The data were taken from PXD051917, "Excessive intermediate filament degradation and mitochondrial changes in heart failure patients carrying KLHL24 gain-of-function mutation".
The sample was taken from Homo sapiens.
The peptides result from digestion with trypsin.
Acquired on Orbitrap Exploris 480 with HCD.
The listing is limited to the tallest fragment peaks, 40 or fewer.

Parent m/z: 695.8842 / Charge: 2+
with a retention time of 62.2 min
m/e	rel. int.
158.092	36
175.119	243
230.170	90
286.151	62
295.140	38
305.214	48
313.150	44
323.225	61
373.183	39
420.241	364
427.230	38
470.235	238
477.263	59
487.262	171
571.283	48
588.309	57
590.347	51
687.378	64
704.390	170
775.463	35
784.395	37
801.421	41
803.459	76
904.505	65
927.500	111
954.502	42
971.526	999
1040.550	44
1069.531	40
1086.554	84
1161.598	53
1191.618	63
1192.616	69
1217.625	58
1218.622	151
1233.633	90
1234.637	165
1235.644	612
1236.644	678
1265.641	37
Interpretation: (tmtpro)-N(deam)GINVTPSQR - 0.99
Modifications: a TMTpro tag on the N-terminus and deamidation on N1; Elemental formula: C52[13C]7H100N16[15N]2O20; Calculated monoisotopic mass: 1389.7537 Da; Intensity explained: 55%; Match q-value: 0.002; Species: Homo sapiens
Peak identities:
158.092	y1-17
175.119	y1
286.151	y2-17
295.140	internal PSQ-18
305.214	intact tag
313.150	internal PSQ
373.183	y3-17
420.241	b1
470.235	y4-17
477.263	b2
487.262	y4
571.283	y5-17
588.309	y5
590.347	b3
687.378	y6
704.390	b4
775.463	a5
784.395	y7-17
801.421	y7
803.459	b5
904.505	b6
954.502	y9-17
971.526	y9